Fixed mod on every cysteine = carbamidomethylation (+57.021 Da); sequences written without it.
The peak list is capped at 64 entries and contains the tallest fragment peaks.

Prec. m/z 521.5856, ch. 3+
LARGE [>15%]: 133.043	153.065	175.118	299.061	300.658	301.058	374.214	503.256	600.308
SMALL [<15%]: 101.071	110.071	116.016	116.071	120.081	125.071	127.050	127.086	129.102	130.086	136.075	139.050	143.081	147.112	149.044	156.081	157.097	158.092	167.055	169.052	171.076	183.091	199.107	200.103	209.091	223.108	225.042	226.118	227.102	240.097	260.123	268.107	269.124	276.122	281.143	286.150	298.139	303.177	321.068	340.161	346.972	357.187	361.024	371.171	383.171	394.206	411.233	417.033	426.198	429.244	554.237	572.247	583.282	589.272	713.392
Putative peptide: [Carbamyl]-VGTKCCTLPEAQR
Conf.: moderate, 80%
Alternative assignments: VGTK[Carbamyl]CCTLPEAQR (very low, 5%)
Localization is not certain.
Peak assignments (first sequence): 175.118 = y(1), 303.177 = y(2), 374.214 = y(3), 503.256 = y(4), 600.308 = y(5), 300.658 = y(5)^2+, 713.392 = y(6), 143.081 = b(1), 200.103 = b(2), 429.244 = b(4), 589.272 = b(5), 158.092 = y(1)-NH3, 286.150 = y(2)-NH3, 357.187 = y(3)-NH3, 583.282 = y(5)-NH3, 411.233 = b(4)-H2O, 572.247 = b(5)-NH3, 199.107 = internal PE-CO, 209.091 = internal PE-H2O, 227.102 = internal PE, 298.139 = internal PEA, 321.068 = internal CC, 426.198 = internal PEAQ, 101.071 = immonium Q, 133.043 = immonium C(cam)

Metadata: Sample: Rattus norvegicus. Sample conditions: method: nanoLC-MS/MS, data-dependent acquisition, label-free. The peptides come from proteins digested with trypsin.